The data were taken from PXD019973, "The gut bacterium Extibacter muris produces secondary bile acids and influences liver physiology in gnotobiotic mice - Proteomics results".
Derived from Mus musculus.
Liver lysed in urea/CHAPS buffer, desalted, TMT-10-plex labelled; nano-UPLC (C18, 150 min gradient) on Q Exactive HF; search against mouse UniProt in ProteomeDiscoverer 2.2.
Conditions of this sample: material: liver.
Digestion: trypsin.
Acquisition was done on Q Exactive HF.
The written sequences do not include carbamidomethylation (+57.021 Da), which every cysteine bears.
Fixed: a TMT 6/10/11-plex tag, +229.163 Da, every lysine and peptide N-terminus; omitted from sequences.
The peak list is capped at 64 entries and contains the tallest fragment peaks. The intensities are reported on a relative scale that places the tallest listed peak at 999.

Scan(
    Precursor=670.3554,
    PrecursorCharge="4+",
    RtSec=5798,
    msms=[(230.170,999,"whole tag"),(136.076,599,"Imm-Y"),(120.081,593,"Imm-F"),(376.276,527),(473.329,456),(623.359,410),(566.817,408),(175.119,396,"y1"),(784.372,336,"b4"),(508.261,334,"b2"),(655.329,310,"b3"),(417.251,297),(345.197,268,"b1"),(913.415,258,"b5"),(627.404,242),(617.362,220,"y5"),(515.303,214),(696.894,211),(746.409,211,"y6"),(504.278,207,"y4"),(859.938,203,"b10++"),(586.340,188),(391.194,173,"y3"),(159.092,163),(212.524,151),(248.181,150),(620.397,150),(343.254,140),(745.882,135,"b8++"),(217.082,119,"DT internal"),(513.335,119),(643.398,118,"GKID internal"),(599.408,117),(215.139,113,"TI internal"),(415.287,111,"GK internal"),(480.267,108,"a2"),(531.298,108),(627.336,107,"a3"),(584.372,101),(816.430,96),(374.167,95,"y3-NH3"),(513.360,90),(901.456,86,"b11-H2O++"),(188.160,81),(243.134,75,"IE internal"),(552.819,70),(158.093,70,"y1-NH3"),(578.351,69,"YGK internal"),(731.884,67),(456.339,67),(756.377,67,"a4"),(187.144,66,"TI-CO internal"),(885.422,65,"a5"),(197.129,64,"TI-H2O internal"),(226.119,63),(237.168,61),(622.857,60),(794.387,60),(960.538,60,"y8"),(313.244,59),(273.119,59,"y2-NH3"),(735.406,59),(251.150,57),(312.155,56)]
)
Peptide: DYFEEYGKIDTIEIITDR
Posterior probability: 99%
Calculated mass: 2677.3893 Da; Matched intensity: 57%; Backbone bonds with an ion: 12 of 17; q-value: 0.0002; Protein: Heterogeneous nuclear ribonucleoproteins A2/B1 (Hnrnpa2b1, O88569); Residues: 130-147; Protein's organism: Mus musculus; Precursor neutral mass: 2677.392 Da; Residues the ladder does not order: Y6-K8, I9-D10, T11-I12, T16-D17